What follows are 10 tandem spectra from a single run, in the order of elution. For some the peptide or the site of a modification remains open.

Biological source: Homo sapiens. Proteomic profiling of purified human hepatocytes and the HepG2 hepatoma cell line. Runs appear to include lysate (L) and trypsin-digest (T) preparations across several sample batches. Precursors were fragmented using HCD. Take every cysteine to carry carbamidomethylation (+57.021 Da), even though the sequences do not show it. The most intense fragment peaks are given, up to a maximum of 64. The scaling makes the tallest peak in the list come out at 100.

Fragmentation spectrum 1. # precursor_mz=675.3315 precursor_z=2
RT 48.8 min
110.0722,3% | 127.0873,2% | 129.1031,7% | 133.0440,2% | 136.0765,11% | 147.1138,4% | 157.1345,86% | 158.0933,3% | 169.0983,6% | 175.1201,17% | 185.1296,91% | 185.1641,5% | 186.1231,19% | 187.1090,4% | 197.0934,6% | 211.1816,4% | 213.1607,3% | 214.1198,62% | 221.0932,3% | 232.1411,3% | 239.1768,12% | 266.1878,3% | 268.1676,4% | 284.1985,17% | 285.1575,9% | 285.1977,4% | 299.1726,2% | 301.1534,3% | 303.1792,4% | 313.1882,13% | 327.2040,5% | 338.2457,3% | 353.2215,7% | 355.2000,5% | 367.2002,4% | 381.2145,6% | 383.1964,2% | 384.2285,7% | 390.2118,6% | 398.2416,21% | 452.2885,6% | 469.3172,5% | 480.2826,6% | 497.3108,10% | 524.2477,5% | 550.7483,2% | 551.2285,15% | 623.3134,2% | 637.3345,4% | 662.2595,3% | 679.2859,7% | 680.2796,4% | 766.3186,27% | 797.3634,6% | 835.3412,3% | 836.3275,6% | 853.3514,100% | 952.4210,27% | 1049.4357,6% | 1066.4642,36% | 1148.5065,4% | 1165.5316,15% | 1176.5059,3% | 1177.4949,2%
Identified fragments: 133.0440: imm. C(cam), 157.1345: a2, 158.0933: y1-NH3, 169.0983: internal-VS-H2O, 175.1201: y1, 185.1296: b2, 185.1641: internal-IV-CO, 186.1231: internal-VN-CO, 187.1090: internal-VS, 213.1607: internal-IV, 214.1198: internal-VN, 266.1878: b3-H2O, 284.1985: b3, 301.1534: internal-NVS, 313.1882: internal-VNV, 327.2040: internal-IVN, 381.2145: b4-NH3, 398.2416: b4, 469.3172: a5, 480.2826: b5-NH3, 497.3108: b5, 551.2285: y4, 662.2595: y5-NH3, 679.2859: y5, 766.3186: y6, 835.3412: y7-H2O, 836.3275: y7-NH3, 853.3514: y7, 952.4210: y8, 1049.4357: y9-NH3, 1066.4642: y9, 1148.5065: y10-NH3, 1165.5316: y10
Plausible peptides:
1) AIVNVSSQCSQ[+0.9840]R (0.50)
2) AIVNVSSQ[+0.9840]CSQR (0.50)
The peaks do not settle the modification site.

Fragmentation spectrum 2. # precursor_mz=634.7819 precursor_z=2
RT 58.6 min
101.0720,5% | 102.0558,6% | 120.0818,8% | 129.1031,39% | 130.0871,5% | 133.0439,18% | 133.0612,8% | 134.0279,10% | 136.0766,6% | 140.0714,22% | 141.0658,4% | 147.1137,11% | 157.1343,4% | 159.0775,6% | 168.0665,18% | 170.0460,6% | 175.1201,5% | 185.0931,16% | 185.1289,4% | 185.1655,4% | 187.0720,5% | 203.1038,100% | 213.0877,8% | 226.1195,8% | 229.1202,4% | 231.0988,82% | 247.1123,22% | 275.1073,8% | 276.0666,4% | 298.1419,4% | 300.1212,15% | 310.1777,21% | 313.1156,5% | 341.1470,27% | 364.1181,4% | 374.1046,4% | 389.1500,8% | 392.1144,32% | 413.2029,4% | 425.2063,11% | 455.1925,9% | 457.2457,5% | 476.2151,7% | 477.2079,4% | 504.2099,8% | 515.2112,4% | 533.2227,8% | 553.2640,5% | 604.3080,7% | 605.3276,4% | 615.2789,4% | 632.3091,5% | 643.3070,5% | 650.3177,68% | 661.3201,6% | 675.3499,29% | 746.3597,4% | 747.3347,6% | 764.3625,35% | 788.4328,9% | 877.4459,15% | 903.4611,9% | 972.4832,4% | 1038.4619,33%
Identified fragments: 101.0720: imm. Q, 102.0558: imm. E, 129.1031: y1-H2O, 130.0871: y1-NH3, 133.0439: imm. C(cam), 136.0766: imm. Y, 147.1137: y1, 203.1038: a2, 213.0877: b2-H2O, 226.1195: internal-PQ, 229.1202: internal-IN[+0.9840], 231.0988: b2, 310.1777: y2, 341.1470: internal-N[+0.9840]PQ, 389.1500: internal-CIN[+0.9840], 425.2063: y3, 504.2099: b4, 553.2640: y4, 632.3091: y5-H2O, 650.3177: y5, 747.3347: y6-H2O, 1038.4619: y8
Plausible peptides:
1) TECIN[+0.9840]PQDYK (0.80)
2) TECINPQDYK as its M+1 isotope (0.20)
A deamidated peptide is hard to tell from a heavier isotope of the unmodified one.

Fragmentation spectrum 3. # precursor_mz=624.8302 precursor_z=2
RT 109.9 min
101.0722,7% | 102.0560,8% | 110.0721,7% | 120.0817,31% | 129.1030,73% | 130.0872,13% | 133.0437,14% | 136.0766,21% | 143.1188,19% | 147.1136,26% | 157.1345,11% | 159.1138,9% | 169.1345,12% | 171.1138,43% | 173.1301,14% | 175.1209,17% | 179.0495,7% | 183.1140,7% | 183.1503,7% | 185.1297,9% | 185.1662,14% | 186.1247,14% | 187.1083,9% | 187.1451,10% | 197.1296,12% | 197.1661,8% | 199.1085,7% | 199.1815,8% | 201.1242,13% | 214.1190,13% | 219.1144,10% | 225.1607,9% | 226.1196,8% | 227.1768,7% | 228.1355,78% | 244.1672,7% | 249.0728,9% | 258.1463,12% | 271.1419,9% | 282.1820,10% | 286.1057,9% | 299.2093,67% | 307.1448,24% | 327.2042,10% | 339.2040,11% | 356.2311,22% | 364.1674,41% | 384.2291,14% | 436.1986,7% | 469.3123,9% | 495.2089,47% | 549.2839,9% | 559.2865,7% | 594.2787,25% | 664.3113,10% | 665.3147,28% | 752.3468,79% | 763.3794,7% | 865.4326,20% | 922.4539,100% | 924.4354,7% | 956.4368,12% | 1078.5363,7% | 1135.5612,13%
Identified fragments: 129.1030: y1-H2O, 130.0872: y1-NH3, 133.0437: imm. C(cam), 143.1188: a2, 147.1136: y1, 171.1138: b2, 173.1301: internal-LS-CO, 183.1140: internal-LS-H2O, 201.1242: internal-LS, 214.1190: internal-GGV, 228.1355: b3, 258.1463: internal-GLS, 271.1419: internal-GGVG, 299.2093: a4, 307.1448: y2, 327.2042: b4, 356.2311: a5, 364.1674: y3, 384.2291: b5, 495.2089: y4, 559.2865: y12-H2O 2+, 594.2787: y5, 665.3147: y6, 752.3468: y7, 865.4326: y8, 922.4539: y9, 1078.5363: y11, 1135.5612: y12
Plausible peptides:
1) LGGVGLSAVMGCK (0.99)

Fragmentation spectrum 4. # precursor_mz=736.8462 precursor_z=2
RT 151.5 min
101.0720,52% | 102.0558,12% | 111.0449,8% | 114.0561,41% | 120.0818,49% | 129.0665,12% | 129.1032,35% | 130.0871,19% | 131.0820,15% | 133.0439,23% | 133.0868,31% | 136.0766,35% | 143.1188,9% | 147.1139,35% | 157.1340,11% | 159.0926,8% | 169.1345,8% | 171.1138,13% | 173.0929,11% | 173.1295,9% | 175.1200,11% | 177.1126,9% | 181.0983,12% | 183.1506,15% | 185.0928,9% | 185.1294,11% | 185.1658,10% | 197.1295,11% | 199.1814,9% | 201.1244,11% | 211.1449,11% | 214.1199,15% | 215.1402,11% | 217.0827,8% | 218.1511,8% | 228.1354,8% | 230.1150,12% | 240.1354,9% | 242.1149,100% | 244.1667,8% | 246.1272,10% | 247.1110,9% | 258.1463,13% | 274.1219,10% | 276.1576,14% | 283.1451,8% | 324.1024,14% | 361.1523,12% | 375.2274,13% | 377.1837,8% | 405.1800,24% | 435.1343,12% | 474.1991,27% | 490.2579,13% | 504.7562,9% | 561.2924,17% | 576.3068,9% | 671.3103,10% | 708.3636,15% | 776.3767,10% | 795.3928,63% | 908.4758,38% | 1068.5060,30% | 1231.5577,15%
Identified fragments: 101.0720: imm. Q, 102.0558: imm. E, 114.0561: b1, 120.0818: imm. F, 129.1032: y1-H2O, 130.0871: y1-NH3, 133.0439: imm. C(cam), 136.0766: imm. Y, 147.1139: y1, 173.1295: internal-IS-CO, 201.1244: internal-IS, 214.1199: a2, 242.1149: b2, 246.1272: internal-CI-CO, 258.1463: y2-H2O, 274.1219: internal-CI, 276.1576: y2, 324.1024: internal-YC, 375.2274: y3, 377.1837: a3, 405.1800: b3, 490.2579: y4, 561.2924: y5, 671.3103: y11-H2O 2+, 708.3636: y6, 795.3928: y7, 908.4758: y8, 1068.5060: y9
Plausible peptides:
1) [+42.0106]-AQYCISFADVEK (0.99)

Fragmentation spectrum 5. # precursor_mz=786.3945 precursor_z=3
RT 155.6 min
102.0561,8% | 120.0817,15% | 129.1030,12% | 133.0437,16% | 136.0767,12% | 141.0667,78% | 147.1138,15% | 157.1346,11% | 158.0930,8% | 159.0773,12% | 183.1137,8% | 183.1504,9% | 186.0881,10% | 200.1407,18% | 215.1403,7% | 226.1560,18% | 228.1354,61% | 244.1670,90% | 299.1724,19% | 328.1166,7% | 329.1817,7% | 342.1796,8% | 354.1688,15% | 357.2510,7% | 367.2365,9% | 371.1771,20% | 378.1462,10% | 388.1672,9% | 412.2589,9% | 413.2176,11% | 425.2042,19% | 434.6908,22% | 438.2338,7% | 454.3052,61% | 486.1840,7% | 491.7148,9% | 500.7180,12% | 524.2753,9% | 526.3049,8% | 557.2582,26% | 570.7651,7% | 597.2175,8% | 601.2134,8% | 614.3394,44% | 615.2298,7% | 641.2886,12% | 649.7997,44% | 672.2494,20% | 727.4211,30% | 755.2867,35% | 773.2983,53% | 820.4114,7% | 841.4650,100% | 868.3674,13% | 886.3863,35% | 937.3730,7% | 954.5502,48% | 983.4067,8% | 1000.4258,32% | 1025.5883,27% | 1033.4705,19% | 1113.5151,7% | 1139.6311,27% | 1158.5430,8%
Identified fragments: 102.0561: imm. E, 129.1030: y1-H2O, 133.0437: imm. C(cam), 147.1138: y1, 226.1560: y2-H2O, 244.1670: y2, 299.1724: internal-LNA, 329.1817: internal-TLN, 342.1796: internal-NLN, 357.2510: y3, 371.1771: internal-LCP, 388.1672: internal-NLC, 412.2589: internal-LNAI, 413.2176: internal-NLNA, 454.3052: y4, 614.3394: y5, 727.4211: y6, 841.4650: y7, 954.5502: y8, 1025.5883: y9, 1139.6311: y10
Plausible peptides:
1) GGMSEEDATLNLNAINLCPLPK (0.90)

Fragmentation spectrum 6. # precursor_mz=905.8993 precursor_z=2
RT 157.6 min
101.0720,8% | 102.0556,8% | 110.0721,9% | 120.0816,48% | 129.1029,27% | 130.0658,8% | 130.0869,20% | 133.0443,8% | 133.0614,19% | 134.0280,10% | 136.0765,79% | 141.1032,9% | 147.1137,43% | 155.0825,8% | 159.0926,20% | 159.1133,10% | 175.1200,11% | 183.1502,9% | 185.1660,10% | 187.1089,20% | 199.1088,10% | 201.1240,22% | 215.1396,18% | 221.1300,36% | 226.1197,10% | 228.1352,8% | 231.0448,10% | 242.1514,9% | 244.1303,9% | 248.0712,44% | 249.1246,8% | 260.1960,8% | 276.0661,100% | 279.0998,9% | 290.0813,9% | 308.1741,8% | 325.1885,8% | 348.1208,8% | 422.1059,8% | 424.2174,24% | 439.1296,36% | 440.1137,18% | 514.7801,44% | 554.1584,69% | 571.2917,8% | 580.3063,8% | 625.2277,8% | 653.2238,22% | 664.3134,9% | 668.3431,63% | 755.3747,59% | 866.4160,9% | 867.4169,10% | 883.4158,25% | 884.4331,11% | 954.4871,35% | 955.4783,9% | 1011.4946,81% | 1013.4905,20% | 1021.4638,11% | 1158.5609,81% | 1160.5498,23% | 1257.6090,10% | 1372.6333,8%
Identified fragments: 101.0720: imm. Q, 120.0816: imm. F, 129.1029: y1-H2O, 130.0869: y1-NH3, 133.0443: imm. C(cam), 136.0765: imm. Y, 147.1137: y1, 248.0712: a2, 276.0661: b2, 279.0998: internal-YD, 422.1059: b3-NH3, 424.2174: y4, 439.1296: b3, 554.1584: b4, 571.2917: y5, 625.2277: a5, 653.2238: b5, 668.3431: y6, 755.3747: y7, 866.4160: y8-NH3, 1011.4946: y10, 1158.5609: y11, 1257.6090: y12
Plausible peptides:
1) N[+0.9840]CYDVFGAQSPFGGYK (0.99)

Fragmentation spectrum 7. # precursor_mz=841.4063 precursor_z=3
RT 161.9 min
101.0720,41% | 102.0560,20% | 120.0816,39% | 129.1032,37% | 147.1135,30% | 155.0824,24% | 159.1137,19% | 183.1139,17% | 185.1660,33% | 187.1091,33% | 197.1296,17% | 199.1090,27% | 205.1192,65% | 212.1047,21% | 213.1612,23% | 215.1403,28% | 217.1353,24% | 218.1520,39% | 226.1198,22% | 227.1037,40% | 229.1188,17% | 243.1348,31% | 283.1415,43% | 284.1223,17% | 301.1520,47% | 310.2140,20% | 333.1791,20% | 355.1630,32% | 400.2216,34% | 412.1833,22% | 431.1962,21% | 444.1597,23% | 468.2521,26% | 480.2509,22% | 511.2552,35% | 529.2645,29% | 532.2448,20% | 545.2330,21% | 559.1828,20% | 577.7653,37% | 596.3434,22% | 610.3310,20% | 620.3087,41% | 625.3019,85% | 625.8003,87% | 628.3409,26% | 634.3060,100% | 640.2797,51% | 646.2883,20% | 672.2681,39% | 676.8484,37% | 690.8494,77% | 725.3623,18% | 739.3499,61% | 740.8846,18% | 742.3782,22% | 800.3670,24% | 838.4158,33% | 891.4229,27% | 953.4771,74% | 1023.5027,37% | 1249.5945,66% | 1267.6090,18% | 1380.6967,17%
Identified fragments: 101.0720: imm. Q, 102.0560: imm. E, 120.0816: imm. F, 129.1032: y1-H2O, 147.1135: y1, 155.0824: b2-H2O, 218.1520: y2, 283.1415: b3-H2O, 284.1223: b3-NH3, 301.1520: b3, 333.1791: y3, 400.2216: b4, 412.1833: internal-PEGQ, 431.1962: internal-PFGE, 480.2509: y4, 511.2552: b5-H2O, 529.2645: b5, 532.2448: internal-PFGET, 625.3019: y11 2+, 625.8003: y11 2+ 13C, 628.3409: b6, 640.2797: y5, 739.3499: y6, 742.3782: b7, 838.4158: y7, 1023.5027: y9, 1249.5945: y11
Plausible peptides:
1) ATQVEVNPFGETPEGQVVCFDAK (0.99)

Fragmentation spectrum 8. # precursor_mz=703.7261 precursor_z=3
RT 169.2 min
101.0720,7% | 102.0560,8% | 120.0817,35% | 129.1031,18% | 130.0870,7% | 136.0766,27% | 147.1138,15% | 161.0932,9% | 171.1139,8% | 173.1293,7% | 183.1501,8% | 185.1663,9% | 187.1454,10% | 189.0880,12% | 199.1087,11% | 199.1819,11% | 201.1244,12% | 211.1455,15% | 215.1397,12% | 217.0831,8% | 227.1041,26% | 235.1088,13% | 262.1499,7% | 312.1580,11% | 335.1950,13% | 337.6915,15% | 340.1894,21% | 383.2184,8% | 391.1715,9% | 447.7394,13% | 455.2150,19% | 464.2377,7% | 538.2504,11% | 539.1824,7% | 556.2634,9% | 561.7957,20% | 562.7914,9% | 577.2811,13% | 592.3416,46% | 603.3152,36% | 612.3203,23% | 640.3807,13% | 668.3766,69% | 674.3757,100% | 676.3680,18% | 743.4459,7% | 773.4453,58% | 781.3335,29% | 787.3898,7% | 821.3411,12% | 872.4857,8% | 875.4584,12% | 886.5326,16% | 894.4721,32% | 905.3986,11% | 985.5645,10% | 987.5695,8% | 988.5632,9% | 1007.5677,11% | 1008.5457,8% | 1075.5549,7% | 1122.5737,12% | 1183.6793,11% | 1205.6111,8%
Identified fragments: 102.0560: imm. E, 129.1031: y1-H2O, 130.0870: y1-NH3, 147.1138: y1, 161.0932: internal-ST-CO, 183.1501: internal-PL-CO, 187.1454: internal-TI-CO, 189.0880: internal-ST, 199.1087: internal-PE-CO, 211.1455: internal-PL, 215.1397: internal-TI, 217.0831: internal-DT, 227.1041: internal-PE, 335.1950: y3, 337.6915: y6 2+, 340.1894: internal-PEL, 383.2184: b7 2+, 447.7394: b8 2+, 455.2150: internal-PELD, 464.2377: y4, 556.2634: internal-PELDT, 561.7957: b10 2+, 603.3152: b11-H2O 2+, 612.3203: b11 2+, 640.3807: a6, 668.3766: b6, 674.3757: y6, 773.4453: y7, 886.5326: y8, 894.4721: b8, 987.5695: y9
Plausible peptides:
1) PSDRLVPELDTIVPLESTK (0.99)

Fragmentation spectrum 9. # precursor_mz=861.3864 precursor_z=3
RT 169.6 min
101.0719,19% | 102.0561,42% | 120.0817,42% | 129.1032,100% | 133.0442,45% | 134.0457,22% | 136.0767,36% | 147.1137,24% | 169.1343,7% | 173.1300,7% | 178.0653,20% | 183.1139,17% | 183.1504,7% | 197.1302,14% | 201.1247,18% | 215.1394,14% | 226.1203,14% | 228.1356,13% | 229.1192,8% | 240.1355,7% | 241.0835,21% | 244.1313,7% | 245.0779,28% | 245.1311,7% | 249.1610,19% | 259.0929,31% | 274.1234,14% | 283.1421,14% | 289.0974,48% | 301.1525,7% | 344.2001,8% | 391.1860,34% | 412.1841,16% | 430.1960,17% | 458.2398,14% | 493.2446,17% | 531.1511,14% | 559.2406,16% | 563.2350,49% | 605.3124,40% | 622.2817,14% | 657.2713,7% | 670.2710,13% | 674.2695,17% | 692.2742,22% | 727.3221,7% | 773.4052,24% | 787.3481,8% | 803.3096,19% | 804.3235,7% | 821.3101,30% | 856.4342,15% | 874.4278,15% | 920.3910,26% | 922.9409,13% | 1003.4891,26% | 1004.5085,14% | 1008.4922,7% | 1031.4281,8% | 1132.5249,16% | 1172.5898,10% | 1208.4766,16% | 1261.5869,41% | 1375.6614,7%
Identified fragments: 101.0719: imm. Q, 102.0561: imm. E, 120.0817: imm. F, 133.0442: imm. C(cam), 134.0457: y1, 245.0779: y2-H2O, 245.1311: b2, 283.1421: internal-NPA, 301.1525: internal-GDK, 344.2001: b3, 391.1860: y3, 430.1960: internal-EGDK, 458.2398: internal-PVFN, 563.2350: y5, 605.3124: b5, 674.2695: y6-H2O, 692.2742: y6, 773.4052: b7, 803.3096: y7-H2O, 821.3101: y7, 856.4342: b8-H2O, 920.3910: y8, 1003.4891: b9, 1031.4281: y9-NH3, 1132.5249: b10, 1208.4766: y10, 1261.5869: b11
Plausible peptides:
1) FPVFNPATEEELCQVEEGDKED (0.99)

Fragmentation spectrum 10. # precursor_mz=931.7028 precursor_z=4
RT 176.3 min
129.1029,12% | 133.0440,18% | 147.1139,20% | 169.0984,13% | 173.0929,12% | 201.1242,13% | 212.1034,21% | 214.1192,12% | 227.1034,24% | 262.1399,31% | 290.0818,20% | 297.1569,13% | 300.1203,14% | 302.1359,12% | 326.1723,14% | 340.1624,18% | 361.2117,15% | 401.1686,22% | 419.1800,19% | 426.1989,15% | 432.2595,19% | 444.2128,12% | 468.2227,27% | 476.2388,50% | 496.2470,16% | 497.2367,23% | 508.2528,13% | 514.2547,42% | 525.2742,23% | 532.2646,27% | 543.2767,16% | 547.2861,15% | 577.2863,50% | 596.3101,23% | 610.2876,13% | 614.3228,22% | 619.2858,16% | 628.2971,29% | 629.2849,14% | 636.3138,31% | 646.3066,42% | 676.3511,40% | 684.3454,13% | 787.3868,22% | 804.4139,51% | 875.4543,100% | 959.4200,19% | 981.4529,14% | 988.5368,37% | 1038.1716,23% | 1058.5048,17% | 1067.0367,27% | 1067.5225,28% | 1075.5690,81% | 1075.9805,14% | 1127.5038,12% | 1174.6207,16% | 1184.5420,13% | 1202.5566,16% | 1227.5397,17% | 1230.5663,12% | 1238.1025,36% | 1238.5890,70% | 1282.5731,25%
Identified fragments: 133.0440: imm. C(cam), 214.1192: b3, 297.1569: b4-H2O, 426.1989: b5-H2O, 432.2595: y4, 444.2128: b5, 497.2367: b6-H2O, 547.2861: y5, 596.3101: b7-H2O, 614.3228: b7, 684.3454: y6, 981.4529: y24 3+, 1227.5397: y10, 1238.1025: y20 2+
Plausible peptides:
1) AAATQ[+0.9840]AVPAPNQQPEVFCNQIFINNEWHDAVSR (0.80)